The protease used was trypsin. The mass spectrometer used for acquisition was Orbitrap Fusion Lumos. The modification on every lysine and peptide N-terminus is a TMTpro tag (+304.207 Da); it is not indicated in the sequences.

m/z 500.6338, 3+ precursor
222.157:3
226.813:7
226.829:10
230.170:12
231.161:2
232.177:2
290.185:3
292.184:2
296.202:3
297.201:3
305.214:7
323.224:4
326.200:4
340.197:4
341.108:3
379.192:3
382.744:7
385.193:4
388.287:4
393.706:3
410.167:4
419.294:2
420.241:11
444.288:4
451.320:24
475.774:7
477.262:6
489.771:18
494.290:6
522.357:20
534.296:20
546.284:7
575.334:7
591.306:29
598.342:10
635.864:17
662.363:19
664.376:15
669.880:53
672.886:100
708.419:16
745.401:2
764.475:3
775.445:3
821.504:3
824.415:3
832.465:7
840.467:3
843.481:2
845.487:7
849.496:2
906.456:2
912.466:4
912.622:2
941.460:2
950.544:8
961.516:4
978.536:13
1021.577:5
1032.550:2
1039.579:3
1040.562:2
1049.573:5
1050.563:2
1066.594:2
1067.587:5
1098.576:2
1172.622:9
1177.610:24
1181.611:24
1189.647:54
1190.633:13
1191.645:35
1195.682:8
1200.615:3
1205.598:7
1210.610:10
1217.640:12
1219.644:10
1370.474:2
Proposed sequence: RMSIGEAK [0.99]
Mods: only the fixed ones
Formula: C52[13C]14H116N14[15N]4O18S
Precursor mass error: +0.6 ppm
Share of listed intensity explained: 22%
Backbone bonds with an ion: 6 of 7
Order taken from the database: M2-S3
Assigned peaks:
451.32 → y1
522.36 → y2
662.36 → b3-NH3
489.77 → b6++
708.42 → y4
978.54 → b6
950.54 → a6
832.47 → b5-NH3
575.33 → b2-NH3
305.21 → cleaved tag
1049.57 → b7
1021.58 → a7
326.20 → y3++
340.20 → b3++
961.52 → b6-NH3
1039.58 → y7
821.50 → y5
775.45 → b4-NH3
849.50 → b5
1032.55 → b7-NH3
231.16 → b1++